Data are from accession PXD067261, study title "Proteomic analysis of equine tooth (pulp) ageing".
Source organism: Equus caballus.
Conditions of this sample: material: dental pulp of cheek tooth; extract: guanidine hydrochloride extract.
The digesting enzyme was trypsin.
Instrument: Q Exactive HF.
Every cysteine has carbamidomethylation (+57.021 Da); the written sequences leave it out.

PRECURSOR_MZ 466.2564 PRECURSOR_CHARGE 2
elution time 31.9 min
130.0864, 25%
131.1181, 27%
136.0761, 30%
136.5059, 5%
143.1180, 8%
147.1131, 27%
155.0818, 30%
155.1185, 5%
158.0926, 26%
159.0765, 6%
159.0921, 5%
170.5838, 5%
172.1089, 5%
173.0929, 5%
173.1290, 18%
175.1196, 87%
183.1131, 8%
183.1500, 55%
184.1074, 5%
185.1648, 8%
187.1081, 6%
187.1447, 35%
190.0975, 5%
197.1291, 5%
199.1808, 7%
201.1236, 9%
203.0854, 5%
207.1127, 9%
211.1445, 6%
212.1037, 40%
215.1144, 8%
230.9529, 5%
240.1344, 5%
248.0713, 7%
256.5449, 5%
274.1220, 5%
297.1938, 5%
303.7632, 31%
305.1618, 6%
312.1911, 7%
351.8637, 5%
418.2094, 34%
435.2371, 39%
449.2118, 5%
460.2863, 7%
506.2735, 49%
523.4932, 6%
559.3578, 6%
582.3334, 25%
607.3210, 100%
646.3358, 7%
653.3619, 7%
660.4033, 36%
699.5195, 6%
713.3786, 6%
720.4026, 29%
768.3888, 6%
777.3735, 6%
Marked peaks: 175.12 [y1 +R], 435.24 [y3 +PY], 506.27 [y4 +A], 607.32 [y5 +T], 720.40 [y6 +L], 212.10 [b3 +GGP], 158.09 [y1-NH3], 418.21 [y3-NH3], 184.11 [a3], 155.08 [int. GP], 173.09 [int. TA], 183.15 [int. PL-CO], 211.14 [int. PL], 312.19 [int. PLT], 136.08 [Y immonium]
Peptide candidates:
#1 GGPLTAPYR [confident, 99%]
PTMs: none
Formula: C42H66N12O12
Monoisotopic mass: 930.4923 Da
Matched intensity: 55%
Cleavages seen: 5 of 8
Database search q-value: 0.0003